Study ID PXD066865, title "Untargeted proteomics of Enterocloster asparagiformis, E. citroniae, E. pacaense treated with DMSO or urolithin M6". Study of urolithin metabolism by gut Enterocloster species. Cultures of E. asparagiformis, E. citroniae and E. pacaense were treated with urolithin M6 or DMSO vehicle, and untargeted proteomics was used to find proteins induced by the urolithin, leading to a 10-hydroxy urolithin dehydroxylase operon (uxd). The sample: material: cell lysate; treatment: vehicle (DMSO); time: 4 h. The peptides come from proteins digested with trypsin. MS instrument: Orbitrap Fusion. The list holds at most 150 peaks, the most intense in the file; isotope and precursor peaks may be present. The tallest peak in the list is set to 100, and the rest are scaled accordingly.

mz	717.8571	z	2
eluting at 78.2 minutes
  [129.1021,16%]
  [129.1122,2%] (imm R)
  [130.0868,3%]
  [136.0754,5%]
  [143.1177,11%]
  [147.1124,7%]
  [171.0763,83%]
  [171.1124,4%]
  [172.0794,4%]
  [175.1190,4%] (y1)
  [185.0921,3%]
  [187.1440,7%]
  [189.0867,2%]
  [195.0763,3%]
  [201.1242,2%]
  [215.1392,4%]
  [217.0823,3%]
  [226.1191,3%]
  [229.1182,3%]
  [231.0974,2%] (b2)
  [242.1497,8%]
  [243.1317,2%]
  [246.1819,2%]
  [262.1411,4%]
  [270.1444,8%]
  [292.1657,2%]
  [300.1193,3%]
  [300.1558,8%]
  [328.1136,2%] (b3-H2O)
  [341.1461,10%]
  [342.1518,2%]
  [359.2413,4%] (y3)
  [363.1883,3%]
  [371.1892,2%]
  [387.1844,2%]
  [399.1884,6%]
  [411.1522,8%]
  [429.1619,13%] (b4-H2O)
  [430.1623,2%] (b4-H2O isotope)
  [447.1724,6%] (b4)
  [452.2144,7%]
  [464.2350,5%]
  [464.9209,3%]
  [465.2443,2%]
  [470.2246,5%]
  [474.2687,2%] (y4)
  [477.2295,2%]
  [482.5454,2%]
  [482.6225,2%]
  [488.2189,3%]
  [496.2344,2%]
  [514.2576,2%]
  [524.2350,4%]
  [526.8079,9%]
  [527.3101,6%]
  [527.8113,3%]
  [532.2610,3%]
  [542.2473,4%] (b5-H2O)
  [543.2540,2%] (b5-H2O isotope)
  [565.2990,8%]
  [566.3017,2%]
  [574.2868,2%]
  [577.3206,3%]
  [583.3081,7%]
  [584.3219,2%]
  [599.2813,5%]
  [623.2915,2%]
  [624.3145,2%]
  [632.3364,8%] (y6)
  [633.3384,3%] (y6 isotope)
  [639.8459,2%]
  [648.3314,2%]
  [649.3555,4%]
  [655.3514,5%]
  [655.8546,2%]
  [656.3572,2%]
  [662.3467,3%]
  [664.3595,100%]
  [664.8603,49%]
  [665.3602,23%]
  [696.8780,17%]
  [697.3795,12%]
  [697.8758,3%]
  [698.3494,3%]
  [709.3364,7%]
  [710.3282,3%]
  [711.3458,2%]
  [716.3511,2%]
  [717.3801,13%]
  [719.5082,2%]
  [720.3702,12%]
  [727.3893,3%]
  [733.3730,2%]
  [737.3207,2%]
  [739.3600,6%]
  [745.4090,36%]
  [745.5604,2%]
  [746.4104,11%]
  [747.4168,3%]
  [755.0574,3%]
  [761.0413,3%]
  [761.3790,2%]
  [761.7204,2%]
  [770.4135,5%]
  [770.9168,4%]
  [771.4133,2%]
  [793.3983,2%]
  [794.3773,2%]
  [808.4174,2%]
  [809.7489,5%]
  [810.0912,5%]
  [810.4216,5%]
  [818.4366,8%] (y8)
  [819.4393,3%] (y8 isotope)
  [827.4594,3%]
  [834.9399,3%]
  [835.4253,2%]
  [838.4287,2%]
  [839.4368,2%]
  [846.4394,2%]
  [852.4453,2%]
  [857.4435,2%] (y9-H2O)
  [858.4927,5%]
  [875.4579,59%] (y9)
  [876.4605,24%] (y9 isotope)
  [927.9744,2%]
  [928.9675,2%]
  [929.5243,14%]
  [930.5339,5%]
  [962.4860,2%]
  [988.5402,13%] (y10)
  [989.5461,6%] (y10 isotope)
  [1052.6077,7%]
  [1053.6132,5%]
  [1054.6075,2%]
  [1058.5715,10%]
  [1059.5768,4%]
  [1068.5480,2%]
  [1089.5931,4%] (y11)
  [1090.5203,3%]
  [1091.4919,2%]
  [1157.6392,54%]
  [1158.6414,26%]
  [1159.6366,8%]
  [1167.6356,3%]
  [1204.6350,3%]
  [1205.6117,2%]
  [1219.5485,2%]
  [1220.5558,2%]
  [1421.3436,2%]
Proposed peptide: ETDTLGVSSADIAR 0.99
Mods: none; Precursor error: -0.1 ppm; Share of listed intensity explained: 16%; Bonds covered: 9 of 13; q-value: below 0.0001; From protein: UDP-N-acetylmuramate--L-alanine ligase (murC, C0CZ14); Residues: 399-412; Species: [Clostridium] asparagiforme; Observed mass: 1433.700 Da; Order not fixed by the main ion series: E1-T2, V7-S8, S9-A10, I12-A13